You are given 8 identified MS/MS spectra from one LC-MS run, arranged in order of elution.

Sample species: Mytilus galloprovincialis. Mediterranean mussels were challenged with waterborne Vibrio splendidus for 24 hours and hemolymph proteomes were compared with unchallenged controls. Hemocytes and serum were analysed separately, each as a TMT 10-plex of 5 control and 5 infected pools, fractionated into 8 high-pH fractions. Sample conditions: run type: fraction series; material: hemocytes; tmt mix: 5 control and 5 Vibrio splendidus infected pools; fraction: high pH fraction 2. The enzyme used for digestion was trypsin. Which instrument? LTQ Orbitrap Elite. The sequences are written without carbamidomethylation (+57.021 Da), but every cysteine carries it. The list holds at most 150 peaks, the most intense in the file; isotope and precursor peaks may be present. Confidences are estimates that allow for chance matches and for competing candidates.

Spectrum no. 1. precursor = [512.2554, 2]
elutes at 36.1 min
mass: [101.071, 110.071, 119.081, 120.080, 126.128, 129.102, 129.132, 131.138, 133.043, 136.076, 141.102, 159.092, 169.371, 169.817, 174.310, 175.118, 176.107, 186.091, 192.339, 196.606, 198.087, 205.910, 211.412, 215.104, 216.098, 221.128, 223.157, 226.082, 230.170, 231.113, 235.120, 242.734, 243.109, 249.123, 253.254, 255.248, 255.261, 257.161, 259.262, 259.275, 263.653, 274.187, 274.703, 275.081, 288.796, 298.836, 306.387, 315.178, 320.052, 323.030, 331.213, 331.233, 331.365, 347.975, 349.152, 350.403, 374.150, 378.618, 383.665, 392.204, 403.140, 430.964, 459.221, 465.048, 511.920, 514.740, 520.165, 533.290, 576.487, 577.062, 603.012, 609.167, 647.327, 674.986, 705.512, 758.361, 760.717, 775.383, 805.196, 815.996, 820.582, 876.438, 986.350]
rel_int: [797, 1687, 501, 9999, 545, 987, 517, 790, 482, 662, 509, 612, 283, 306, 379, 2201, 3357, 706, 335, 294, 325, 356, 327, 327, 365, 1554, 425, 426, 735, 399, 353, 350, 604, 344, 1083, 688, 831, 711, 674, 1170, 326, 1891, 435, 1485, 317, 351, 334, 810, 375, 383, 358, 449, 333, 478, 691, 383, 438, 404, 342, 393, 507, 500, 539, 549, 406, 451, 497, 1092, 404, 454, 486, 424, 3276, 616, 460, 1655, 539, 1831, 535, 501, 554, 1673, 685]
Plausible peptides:
- FTQNCVVR | 99%
Fragment ions: 101.071 -> immonium Q | 120.080 -> immonium F | 133.043 -> immonium C(cam) | 175.118 -> y1 | 221.128 -> a2 | 231.113 -> b2-H2O | 249.123 -> b2 | 257.161 -> y2-NH3 | 274.187 -> y2 | 374.150 -> NCV internal | 403.140 -> QNC internal | 533.290 -> y4 | 647.327 -> y5 | 758.361 -> y6-NH3 | 775.383 -> y6 | 876.438 -> y7

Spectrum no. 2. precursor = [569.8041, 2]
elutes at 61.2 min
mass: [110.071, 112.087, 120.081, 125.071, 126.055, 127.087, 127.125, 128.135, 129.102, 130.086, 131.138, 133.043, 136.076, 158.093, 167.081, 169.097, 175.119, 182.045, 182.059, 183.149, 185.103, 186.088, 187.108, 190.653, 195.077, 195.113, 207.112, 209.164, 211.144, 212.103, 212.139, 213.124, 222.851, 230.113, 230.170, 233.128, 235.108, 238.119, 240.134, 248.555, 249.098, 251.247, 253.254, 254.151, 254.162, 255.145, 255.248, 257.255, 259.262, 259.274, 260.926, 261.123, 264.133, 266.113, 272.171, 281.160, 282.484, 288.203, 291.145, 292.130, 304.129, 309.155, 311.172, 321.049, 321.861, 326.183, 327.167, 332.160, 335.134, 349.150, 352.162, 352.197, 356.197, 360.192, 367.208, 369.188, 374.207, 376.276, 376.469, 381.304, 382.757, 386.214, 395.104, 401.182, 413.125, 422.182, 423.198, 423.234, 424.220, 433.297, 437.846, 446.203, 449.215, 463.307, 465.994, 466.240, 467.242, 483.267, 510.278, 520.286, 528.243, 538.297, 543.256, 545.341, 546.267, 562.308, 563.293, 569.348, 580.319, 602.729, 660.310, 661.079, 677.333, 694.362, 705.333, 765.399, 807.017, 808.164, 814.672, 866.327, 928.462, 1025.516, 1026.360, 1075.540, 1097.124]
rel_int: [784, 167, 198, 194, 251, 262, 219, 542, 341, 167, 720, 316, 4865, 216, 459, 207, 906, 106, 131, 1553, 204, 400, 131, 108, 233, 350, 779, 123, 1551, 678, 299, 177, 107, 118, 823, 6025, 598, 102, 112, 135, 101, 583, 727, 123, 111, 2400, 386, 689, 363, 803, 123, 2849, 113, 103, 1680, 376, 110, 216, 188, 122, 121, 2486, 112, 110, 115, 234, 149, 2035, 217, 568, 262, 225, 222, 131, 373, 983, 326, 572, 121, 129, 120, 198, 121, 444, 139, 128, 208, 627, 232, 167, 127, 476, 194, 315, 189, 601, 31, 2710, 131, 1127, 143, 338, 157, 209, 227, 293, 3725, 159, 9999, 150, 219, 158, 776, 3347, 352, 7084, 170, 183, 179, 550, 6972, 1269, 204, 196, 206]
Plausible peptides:
- LPYANPPNPR | 99%
Fragment ions: 112.087 -> immonium R-NH3 | 136.076 -> immonium Y | 158.093 -> y1-NH3 | 175.119 -> y1 | 183.149 -> a2 | 186.088 -> AN internal | 195.113 -> PP internal | 207.112 -> YA-CO internal | 211.144 -> b2 | 212.103 -> NP internal | 233.128 -> PY-CO internal | 235.108 -> YA internal | 254.162 -> y2-H2O | 255.145 -> y2-NH3 | 261.123 -> PY internal | 272.171 -> y2 | 309.155 -> NPP internal | 332.160 -> PYA internal | 349.150 -> YAN internal | 356.197 -> b3-H2O | 369.188 -> y3-NH3 | 374.207 -> b3 | 386.214 -> y3 | 423.198 -> NPPN internal | 446.203 -> PYAN internal | 466.240 -> y4-NH3 | 467.242 -> y4-NH3 13C | 483.267 -> y4 | 543.256 -> PYANP internal | 563.293 -> y5-NH3 | 580.319 -> y5 | 677.333 -> y6-NH3 | 694.362 -> y6 | 765.399 -> y7 | 928.462 -> y8 | 1025.516 -> y9

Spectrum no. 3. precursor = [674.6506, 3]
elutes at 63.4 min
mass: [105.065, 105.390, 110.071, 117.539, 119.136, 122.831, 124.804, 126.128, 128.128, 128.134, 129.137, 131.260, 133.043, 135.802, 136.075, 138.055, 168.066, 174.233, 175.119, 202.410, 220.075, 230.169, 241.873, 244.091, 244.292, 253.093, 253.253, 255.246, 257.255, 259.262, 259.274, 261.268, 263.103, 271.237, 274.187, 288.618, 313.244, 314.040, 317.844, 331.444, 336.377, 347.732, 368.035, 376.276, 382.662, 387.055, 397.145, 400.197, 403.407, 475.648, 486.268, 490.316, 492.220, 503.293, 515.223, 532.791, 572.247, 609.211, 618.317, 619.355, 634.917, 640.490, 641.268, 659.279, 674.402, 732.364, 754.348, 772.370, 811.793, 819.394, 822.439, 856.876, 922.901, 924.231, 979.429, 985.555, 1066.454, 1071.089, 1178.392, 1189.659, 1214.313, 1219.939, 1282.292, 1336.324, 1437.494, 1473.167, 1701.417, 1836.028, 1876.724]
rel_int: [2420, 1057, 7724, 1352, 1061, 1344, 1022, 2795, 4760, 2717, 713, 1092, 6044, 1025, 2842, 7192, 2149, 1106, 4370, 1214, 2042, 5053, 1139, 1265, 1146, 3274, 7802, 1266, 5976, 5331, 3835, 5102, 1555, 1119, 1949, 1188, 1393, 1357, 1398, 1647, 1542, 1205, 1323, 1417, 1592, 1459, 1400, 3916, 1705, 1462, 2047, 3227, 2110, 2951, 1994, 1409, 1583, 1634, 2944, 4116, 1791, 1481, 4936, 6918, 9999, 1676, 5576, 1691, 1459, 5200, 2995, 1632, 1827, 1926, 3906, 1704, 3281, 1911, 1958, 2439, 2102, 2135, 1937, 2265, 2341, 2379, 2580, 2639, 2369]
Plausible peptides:
- VYHDGSLLASCSNDQTVR | 99%
Fragment ions: 110.071 -> immonium H | 133.043 -> immonium C(cam) | 136.075 -> immonium Y | 175.119 -> y1 | 274.187 -> y2 | 397.145 -> HDGS internal | 400.197 -> b3 | 486.268 -> y4-NH3 | 503.293 -> y4 | 515.223 -> b4 | 572.247 -> b5 | 618.317 -> y5 | 641.268 -> b6-H2O | 659.279 -> b6 | 732.364 -> y6 | 772.370 -> b7 | 819.394 -> y7 | 979.429 -> y8 | 1066.454 -> y9

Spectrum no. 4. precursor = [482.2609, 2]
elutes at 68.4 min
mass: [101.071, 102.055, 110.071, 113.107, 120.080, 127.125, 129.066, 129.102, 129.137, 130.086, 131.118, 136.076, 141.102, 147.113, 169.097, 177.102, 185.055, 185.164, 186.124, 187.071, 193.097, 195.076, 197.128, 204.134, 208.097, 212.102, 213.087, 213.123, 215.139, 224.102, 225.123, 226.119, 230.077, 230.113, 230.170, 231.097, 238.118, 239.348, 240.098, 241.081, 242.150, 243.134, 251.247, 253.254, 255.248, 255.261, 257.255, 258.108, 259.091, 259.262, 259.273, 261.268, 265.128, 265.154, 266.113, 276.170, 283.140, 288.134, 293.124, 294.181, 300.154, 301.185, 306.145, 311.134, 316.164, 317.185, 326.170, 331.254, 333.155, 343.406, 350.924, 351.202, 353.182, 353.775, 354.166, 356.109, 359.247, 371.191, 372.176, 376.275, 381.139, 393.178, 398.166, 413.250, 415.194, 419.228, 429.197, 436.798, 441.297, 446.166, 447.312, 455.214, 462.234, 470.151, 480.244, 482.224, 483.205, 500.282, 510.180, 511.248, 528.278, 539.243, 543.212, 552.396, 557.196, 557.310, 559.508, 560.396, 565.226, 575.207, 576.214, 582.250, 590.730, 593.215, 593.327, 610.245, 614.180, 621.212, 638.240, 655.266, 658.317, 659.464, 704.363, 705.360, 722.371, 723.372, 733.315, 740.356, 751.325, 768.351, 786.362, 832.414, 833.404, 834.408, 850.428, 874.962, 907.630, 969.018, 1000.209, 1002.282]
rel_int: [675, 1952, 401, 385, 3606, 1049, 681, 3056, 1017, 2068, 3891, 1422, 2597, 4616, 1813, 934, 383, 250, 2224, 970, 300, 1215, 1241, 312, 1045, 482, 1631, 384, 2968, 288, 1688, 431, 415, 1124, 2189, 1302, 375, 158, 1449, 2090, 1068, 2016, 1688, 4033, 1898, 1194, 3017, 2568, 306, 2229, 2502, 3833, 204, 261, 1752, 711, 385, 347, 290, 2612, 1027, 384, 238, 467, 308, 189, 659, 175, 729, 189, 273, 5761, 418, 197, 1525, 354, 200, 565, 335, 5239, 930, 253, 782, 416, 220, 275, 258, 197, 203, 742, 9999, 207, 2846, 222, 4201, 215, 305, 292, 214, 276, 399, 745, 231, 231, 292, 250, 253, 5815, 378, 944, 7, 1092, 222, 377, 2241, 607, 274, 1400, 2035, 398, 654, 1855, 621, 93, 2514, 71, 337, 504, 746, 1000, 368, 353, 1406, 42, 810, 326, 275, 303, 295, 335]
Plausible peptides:
- IQEIEGFK | 99%
Fragment ions: 101.071 -> immonium Q | 102.055 -> immonium E | 120.080 -> immonium F | 129.102 -> y1-H2O | 130.086 -> y1-NH3 | 147.113 -> y1 | 225.123 -> b2-NH3 | 242.150 -> b2 | 276.170 -> y2-H2O | 294.181 -> y2 | 300.154 -> IEG internal | 351.202 -> y3 | 353.182 -> b3-H2O | 354.166 -> b3-NH3 | 371.191 -> b3 | 372.176 -> EIE internal | 429.197 -> EIEG internal | 462.234 -> y4-H2O | 480.244 -> y4 | 593.327 -> y5 | 704.363 -> y6-H2O | 705.360 -> y6-H2O 13C | 722.371 -> y6 | 723.372 -> y6 13C | 832.414 -> y7-H2O | 833.404 -> y7-NH3 | 834.408 -> y7-NH3 13C | 850.428 -> y7

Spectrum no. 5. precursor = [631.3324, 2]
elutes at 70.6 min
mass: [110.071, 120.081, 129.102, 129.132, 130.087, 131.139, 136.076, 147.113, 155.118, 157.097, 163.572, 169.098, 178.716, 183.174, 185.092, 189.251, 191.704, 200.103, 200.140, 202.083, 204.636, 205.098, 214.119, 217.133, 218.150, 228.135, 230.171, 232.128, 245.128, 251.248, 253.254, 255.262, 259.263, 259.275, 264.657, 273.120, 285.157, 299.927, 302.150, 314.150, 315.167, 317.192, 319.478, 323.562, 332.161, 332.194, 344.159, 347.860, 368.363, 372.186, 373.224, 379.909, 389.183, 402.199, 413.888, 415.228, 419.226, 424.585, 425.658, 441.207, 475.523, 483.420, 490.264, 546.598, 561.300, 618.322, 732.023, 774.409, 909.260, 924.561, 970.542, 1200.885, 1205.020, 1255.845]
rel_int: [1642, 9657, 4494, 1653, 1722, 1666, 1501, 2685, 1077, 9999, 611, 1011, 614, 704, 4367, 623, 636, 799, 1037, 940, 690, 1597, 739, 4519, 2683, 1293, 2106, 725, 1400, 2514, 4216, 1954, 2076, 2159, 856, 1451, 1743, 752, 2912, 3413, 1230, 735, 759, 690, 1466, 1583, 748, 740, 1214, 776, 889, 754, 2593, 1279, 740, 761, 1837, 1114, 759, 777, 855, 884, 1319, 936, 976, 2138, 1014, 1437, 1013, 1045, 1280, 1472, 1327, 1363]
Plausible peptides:
- SPFGVGVGAASNAK | 99%
Fragment ions: 120.081 -> immonium F | 129.102 -> y1-H2O | 130.087 -> y1-NH3 | 147.113 -> y1 | 157.097 -> a2 | 185.092 -> b2 | 200.103 -> GAA internal | 200.140 -> y2-H2O | 202.083 -> SN internal | 205.098 -> FG internal | 214.119 -> GVG internal | 217.133 -> PF-CO internal | 218.150 -> y2 | 228.135 -> VGA internal | 245.128 -> PF internal | 273.120 -> ASN internal | 285.157 -> GVGA internal | 302.150 -> PFG internal | 314.150 -> b3-H2O | 315.167 -> y3-NH3 | 332.161 -> b3 | 332.194 -> y3 | 344.159 -> AASN internal | 389.183 -> b4 | 402.199 -> y4-NH3 | 419.226 -> y4 | 490.264 -> y5 | 561.300 -> y6 | 618.322 -> y7 | 774.409 -> y9

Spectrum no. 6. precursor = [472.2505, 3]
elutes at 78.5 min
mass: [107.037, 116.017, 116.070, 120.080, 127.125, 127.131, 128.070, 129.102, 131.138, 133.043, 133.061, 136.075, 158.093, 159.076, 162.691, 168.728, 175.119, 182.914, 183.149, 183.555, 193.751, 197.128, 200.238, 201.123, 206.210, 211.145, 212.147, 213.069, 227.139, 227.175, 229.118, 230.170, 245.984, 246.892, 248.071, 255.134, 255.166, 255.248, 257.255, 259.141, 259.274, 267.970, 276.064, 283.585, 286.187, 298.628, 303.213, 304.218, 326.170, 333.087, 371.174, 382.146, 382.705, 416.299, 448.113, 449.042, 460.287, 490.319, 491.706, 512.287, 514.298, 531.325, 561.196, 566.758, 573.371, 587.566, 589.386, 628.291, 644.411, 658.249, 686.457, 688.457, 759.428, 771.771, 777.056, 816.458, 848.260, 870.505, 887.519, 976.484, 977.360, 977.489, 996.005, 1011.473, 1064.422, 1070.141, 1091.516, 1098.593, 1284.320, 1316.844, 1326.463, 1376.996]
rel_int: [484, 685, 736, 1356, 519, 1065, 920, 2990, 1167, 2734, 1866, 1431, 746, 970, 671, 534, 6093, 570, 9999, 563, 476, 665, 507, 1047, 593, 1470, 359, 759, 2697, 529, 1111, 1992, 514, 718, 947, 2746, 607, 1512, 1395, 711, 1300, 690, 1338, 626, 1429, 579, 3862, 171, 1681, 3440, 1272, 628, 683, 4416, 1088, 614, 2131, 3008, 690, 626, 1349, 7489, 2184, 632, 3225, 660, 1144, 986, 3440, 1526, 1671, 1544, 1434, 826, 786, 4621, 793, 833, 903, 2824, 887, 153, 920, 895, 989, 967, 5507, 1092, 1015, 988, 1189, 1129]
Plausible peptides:
- IPIDCGDIDIKR | 99%
Fragment ions: 133.043 -> immonium C(cam) | 158.093 -> y1-NH3 | 175.119 -> y1 | 183.149 -> a2 | 211.145 -> b2 | 212.147 -> b2 13C | 286.187 -> y2-NH3 | 303.213 -> y2 | 304.218 -> y2 13C | 326.170 -> PID internal | 333.087 -> DCG internal | 416.299 -> y3 | 448.113 -> DCGD internal | 514.298 -> y4-NH3 | 531.325 -> y4 | 644.411 -> y5 | 658.249 -> PIDCGD internal | 816.458 -> y7 | 976.484 -> y8 | 977.489 -> y8 13C | 1091.516 -> y9

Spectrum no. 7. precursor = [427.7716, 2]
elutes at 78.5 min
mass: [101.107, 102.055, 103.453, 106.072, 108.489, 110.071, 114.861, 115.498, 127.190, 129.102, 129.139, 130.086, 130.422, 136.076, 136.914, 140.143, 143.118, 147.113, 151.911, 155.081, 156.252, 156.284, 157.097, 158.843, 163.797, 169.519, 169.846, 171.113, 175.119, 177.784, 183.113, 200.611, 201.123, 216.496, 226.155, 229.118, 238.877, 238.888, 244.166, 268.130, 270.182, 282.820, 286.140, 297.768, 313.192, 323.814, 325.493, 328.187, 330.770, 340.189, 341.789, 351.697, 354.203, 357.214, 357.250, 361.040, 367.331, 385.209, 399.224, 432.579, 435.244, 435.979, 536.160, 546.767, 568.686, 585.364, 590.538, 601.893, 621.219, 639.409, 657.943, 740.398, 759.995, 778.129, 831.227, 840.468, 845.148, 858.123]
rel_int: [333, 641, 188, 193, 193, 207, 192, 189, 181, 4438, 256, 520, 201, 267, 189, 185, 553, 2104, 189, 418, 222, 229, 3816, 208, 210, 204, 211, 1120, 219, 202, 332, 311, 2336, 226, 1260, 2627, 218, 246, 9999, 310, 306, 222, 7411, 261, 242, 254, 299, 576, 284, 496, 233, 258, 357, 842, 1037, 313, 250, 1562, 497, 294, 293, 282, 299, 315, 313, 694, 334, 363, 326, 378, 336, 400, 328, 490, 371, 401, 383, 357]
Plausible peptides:
- IGVEVLPK | 95%
Fragment ions: 101.107 -> immonium K | 102.055 -> immonium E | 129.102 -> y1-H2O | 130.086 -> y1-NH3 | 143.118 -> a2 | 147.113 -> y1 | 171.113 -> b2 | 226.155 -> y2-H2O | 244.166 -> y2 | 268.130 -> GVE-H2O internal | 270.182 -> b3 | 286.140 -> GVE internal | 328.187 -> VEV internal | 357.250 -> y3 | 385.209 -> GVEV internal | 399.224 -> b4 | 585.364 -> y5

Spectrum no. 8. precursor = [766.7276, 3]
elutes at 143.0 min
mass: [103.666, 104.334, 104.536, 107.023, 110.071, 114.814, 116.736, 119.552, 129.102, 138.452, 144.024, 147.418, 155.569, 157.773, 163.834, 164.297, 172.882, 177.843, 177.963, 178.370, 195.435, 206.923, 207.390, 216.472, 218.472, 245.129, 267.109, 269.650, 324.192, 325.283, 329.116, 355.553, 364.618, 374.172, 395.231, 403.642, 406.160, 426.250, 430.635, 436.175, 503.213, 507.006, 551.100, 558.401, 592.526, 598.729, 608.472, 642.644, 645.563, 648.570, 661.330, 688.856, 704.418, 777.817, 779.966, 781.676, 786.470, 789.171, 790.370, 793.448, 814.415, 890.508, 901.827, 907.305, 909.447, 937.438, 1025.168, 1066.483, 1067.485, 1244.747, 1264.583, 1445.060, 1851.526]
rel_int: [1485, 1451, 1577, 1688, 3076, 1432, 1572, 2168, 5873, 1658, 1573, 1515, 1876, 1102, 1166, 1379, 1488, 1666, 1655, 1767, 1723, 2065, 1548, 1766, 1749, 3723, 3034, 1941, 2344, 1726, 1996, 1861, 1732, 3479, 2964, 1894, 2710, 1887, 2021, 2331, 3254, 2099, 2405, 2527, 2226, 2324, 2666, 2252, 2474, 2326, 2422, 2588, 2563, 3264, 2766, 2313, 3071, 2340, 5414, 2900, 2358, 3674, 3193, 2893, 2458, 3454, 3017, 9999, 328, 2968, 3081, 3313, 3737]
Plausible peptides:
- (pyro)-QIVAEHEFEAGTLPFEELKK | 90%
Fragment ions: 110.071 -> immonium H | 129.102 -> y1-H2O | 324.192 -> b3 | 374.172 -> PFE internal | 395.231 -> b4 | 406.160 -> EFE internal | 503.213 -> PFEE internal | 661.330 -> b6 | 790.370 -> b7 | 793.448 -> y6 | 890.508 -> y7 | 909.447 -> a8 | 937.438 -> b8 | 1066.483 -> b9 | 1067.485 -> b9 13C